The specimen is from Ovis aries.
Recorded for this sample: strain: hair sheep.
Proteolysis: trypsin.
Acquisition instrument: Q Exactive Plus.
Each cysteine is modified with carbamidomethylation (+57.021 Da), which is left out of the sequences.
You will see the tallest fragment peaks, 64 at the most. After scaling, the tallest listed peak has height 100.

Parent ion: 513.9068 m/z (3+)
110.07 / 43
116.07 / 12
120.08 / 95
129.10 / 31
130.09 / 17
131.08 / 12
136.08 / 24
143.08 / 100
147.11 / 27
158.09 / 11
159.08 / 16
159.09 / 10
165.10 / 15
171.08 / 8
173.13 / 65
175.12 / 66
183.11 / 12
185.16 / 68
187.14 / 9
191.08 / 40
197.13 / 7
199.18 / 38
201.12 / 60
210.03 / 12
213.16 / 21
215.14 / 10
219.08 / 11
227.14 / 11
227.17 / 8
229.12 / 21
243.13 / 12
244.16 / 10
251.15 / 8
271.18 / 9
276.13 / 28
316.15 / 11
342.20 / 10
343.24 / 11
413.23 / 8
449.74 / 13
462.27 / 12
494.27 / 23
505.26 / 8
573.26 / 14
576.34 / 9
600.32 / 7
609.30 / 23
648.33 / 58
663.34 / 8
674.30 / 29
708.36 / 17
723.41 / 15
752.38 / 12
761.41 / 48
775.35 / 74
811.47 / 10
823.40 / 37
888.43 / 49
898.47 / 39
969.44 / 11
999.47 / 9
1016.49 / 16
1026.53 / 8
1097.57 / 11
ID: SMSAFQITTCTHR (0.99)
Modifications: only the fixed ones
Chemical formula: C63H102N20O21S2
Monoisotopic mass: 1538.6970 Da
Matched intensity: 30%
Backbone bonds with an ion: 8 of 12
Observed mass: 1538.699 Da
Order not shown by the fragments: S1-M2, S3-F5, T11-H12
Fragment ions:
- y1, 175.12
- y3, 413.23
- y4, 573.26
- y5, 674.30
- y6, 775.35
- y7, 888.43
- y8, 1016.49
- b2, 219.08
- y1-NH3, 158.09
- y8-NH3, 999.47
- a2, 191.08
- H immonium, 110.07
- F immonium, 120.08